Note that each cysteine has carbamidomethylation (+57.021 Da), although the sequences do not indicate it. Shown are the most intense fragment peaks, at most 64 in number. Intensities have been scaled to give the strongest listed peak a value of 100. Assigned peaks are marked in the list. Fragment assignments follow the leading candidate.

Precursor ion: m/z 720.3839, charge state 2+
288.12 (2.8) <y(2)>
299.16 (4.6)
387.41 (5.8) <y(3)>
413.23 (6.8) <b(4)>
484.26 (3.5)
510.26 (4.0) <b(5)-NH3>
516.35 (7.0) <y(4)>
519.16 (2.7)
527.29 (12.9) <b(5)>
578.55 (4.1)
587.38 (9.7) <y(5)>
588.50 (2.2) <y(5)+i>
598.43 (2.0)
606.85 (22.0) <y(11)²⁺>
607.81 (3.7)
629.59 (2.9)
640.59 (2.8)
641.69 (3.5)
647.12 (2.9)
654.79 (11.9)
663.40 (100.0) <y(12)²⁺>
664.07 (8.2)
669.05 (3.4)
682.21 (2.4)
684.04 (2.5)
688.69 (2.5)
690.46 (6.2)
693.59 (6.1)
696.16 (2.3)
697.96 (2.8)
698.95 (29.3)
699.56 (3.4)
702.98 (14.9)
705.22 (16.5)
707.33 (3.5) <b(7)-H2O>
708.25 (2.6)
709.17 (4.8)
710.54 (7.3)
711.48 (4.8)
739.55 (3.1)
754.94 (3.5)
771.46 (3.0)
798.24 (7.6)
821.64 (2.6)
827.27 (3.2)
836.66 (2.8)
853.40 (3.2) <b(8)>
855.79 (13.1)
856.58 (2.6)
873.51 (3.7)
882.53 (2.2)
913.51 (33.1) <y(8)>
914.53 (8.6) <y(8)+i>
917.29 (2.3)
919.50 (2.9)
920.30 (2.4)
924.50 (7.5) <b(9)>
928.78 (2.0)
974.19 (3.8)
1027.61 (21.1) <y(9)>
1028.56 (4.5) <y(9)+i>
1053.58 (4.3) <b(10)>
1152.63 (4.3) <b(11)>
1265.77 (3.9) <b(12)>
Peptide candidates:
* (carb)-ALGQNPTQAEVLR (0.90)
Molecular formula: C60H102N20O21; Source protein: Myosin light chain 3 (Myl3, P09542); Residues the ladder does not order: G3-Q4, P6-Q8

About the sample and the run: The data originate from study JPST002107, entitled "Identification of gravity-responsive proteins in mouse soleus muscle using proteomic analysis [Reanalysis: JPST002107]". The sample comes from Mus musculus. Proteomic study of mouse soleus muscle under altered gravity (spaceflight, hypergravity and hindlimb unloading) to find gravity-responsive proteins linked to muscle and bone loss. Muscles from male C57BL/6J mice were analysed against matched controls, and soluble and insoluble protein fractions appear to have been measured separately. The sample: strain: C57BL/6J; material: soleus muscle; treatment: hypergravity. Proteolysis: trypsin. The spectra were recorded on LTQ Orbitrap Elite. Fragment m/z values are accurate only to about 0.5.